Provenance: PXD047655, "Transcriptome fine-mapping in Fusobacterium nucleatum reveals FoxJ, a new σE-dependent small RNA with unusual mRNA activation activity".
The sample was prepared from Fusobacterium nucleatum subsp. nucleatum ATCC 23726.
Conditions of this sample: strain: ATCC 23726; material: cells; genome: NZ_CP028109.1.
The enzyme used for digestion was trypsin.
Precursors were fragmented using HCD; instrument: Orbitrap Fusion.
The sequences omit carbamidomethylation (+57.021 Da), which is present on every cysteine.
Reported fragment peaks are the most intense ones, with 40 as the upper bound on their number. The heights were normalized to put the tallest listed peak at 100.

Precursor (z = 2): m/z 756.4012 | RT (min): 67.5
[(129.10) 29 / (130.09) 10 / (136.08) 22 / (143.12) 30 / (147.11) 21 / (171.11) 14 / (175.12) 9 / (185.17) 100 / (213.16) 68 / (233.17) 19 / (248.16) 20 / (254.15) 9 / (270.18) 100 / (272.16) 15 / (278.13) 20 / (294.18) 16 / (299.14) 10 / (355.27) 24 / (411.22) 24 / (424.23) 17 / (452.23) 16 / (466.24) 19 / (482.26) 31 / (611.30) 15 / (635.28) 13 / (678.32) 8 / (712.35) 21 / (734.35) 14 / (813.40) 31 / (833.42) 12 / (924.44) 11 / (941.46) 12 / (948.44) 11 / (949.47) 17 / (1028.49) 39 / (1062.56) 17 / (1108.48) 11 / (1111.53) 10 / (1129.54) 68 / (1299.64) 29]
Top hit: VLGITSQTTEAYTK
Confidence in the match: 99%
PTMs: none; Theoretical neutral mass: 1510.7879 Da; Precursor mass error: -0.0 ppm; Explained intensity: 74%; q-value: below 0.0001; Source protein: Ribonucleoside-diphosphate reductase subunit beta (nrdB, D5RET1); Taxon: Fusobacterium nucleatum; Precursor neutral mass: 1510.788 Da; Residues the ladder does not order: V1-L2
Ions assigned: {"y1-H2O": 129.10, "y1-NH3": 130.09, "imm Y": 136.08, "internal LG-CO": 143.12, "y1": 147.11, "internal LG": 171.11, "a2": 185.17, "b2": 213.16, "y2": 248.16, "internal GIT-H2O": 254.15, "b3": 270.18, "internal GIT": 272.16, "y3": 411.22, "y4": 482.26, "y5": 611.30, "y6": 712.35, "y7": 813.40, "y8-NH3": 924.44, "y8": 941.46, "y9": 1028.49, "y10-H2O": 1111.53, "y10": 1129.54, "y12": 1299.64}